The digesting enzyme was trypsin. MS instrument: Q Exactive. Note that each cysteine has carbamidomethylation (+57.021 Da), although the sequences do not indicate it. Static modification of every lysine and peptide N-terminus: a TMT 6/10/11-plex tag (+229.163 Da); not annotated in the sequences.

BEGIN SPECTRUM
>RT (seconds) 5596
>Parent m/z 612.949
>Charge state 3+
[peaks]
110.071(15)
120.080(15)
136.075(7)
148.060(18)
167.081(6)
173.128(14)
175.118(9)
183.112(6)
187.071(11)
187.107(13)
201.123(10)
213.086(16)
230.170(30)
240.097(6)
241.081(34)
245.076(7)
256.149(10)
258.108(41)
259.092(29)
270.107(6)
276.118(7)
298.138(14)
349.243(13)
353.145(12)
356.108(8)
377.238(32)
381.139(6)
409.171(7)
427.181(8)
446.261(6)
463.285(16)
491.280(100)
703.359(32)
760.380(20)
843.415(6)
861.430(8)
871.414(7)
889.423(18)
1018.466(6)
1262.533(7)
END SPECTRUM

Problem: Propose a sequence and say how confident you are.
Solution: FNPDGEEEDVTVQE
Match probability: 0.99

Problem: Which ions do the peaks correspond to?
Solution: {"y1": 148.060, "y2": 276.118, "b1": 377.238, "b2": 491.280, "b4": 703.359, "b5": 760.380, "b6": 889.423, "b7": 1018.466, "b9": 1262.533, "y2-H2O": 258.108, "y2-NH3": 259.092, "b6-H2O": 871.414, "a1": 349.243, "a2": 463.285, "a6": 861.430, "int. VT-CO": 173.128, "int. VT-H2O": 183.112, "int. GE": 187.071, "int. VT": 201.123, "int. PD": 213.086, "int. ED": 245.076, "int. PDG": 270.107, "imm F": 120.080, "tag ion": 230.170}